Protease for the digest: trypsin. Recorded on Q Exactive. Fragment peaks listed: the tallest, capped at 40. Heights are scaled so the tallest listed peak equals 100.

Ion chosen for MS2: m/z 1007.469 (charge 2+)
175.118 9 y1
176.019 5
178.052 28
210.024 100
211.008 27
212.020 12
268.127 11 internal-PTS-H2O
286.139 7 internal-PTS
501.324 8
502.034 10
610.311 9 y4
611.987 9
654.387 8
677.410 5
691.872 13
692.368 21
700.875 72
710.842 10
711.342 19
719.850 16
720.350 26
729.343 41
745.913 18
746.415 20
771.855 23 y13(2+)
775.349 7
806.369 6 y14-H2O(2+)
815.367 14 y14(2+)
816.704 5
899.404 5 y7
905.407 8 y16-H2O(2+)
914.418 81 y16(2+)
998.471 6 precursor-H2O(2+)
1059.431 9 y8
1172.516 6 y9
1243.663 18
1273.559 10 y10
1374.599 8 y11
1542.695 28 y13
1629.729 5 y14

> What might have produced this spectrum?
SVPTSPATTIC[Carbamidomethyl]SSDKFC[Carbamidomethyl]R [confident, 99%]

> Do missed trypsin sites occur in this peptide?
Cleavage was missed after K15, for a total of 1.